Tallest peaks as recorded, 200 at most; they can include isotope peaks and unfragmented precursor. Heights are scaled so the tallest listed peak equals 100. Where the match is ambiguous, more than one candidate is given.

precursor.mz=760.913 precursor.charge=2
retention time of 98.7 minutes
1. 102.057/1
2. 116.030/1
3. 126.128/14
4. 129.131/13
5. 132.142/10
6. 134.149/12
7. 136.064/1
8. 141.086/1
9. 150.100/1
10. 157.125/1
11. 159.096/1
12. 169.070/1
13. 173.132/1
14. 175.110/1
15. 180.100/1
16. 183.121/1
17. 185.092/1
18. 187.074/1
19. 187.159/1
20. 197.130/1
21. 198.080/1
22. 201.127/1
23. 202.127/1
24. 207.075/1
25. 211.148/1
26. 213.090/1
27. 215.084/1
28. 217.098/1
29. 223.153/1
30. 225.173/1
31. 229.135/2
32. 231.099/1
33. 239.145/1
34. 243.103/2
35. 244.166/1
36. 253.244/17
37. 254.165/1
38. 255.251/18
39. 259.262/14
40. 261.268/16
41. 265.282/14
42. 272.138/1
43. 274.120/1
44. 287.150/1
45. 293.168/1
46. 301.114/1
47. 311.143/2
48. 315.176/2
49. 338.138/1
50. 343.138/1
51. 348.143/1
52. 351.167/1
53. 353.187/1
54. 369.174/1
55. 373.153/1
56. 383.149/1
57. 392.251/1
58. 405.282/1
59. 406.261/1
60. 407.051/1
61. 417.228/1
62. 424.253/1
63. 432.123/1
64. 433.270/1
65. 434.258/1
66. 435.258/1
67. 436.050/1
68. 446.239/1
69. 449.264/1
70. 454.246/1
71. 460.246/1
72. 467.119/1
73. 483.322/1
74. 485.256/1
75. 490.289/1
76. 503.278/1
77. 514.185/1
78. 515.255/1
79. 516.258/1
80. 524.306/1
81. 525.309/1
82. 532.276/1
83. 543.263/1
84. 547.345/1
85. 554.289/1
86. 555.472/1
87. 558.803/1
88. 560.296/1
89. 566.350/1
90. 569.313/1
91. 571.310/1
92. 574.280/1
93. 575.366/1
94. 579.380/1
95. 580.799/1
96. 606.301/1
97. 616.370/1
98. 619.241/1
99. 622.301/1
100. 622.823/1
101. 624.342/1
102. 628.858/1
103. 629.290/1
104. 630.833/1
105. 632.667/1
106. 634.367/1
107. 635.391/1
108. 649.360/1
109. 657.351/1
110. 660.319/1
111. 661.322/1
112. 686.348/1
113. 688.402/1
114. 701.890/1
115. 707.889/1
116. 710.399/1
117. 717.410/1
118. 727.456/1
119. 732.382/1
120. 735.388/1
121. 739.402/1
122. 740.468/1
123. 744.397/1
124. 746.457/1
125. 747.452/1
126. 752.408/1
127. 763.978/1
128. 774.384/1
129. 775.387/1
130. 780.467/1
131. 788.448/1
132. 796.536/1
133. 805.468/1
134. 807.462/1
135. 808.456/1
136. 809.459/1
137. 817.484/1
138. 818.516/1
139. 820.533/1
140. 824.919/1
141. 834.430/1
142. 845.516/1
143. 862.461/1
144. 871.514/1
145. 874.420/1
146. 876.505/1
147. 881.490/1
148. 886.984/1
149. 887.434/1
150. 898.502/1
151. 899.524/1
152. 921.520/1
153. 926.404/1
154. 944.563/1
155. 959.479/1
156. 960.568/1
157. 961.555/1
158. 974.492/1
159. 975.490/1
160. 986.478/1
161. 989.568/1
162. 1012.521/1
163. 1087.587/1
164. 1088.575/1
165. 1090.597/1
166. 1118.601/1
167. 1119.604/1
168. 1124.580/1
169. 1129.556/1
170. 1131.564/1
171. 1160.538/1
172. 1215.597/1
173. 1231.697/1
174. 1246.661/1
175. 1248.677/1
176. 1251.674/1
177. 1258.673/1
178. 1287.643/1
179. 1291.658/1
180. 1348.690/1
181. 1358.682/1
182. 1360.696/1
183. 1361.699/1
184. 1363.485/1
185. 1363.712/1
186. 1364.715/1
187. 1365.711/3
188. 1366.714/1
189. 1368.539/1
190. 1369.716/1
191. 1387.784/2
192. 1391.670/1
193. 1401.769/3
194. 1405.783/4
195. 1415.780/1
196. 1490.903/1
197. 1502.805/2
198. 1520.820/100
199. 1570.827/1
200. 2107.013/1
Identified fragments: tag reporter (126.128), tag reporter (129.131), tag reporter (132.142), tag reporter (134.149), y2-H2O (272.138), a1 (406.261), b1 (434.258), b1 isotope (435.258), y4-NH3 (515.255), y4-NH3 isotope (516.258), y4 (532.276), b2 (547.345), b3-H2O (616.370), y5-NH3 (629.290), b3 (634.367), b4 (747.452), precursor-NH3++ (752.408), y7 (774.384), y7 isotope (775.387), y9 (974.492), b7 (989.568), y10 (1087.587), b8 (1118.601), b8 isotope (1119.604), b9 (1231.697), b10 (1387.784), precursor (1520.820)
Ranking:
1. [TMTpro]-ELSLAGNELRD - 60%
2. something unlisted - 40%

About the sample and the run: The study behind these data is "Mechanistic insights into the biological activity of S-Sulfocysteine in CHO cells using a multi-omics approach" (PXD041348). Source organism: Cricetulus griseus. The sample: run type: fraction series; strain: CHO-K1 GS; material: cells; extract: tryptic peptides, high pH reversed-phase fraction; fraction: fraction 1. Protein cleavage by trypsin. Which instrument? timsTOF Pro.